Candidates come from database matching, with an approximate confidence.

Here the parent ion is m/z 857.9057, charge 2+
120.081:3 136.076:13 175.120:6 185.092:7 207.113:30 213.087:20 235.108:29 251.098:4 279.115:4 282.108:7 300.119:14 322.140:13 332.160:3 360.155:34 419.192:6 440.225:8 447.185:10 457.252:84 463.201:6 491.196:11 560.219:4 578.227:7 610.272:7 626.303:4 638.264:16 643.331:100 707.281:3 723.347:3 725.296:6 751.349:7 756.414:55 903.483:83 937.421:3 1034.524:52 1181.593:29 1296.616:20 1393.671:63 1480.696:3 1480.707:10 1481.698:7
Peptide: AYSPDFMFIWPNAR
Confidence in the match: high, 99%
Modified residues: none | Formula: C82H111N19O20S | Theoretical neutral mass: 1713.7973 Da | Error: -0.3 ppm | Backbone bonds with an ion: 10 of 13 | Measured neutral mass: 1713.797 Da
Peak identities: 175.120 y1, 457.252 y4, 643.331 y5, 756.414 y6, 903.483 y7, 1034.524 y8, 1181.593 y9, 1296.616 y10, 1393.671 y11, 1480.707 y12, 235.108 b2, 322.140 b3, 419.192 b4, 440.225 y4-17, 626.303 y5-17, 207.113 a2, 185.092 int(SP), 213.087 int(PD), 279.115 int(FM), 282.108 int(SPD-18), 300.119 int(SPD), 360.155 int(PDF), 447.185 int(SPDF), 491.196 int(PDFM), 638.264 int(PDFMF), 751.349 int(PDFMFI), 120.081 F immonium, 136.076 Y immonium, 1481.698 y12+i

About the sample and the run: Organism of origin: Arabidopsis thaliana. Conditions of this sample: strain: Col-0; material: root; treatment: biotin 150 µM, 1 h; extract: streptavidin pull-down of biotinylated proteins. Protease used: trypsin. Data were collected on Q Exactive HF. The peak lists were processed by MaxQuant, which moves fragments of known charge to their 1+ m/z.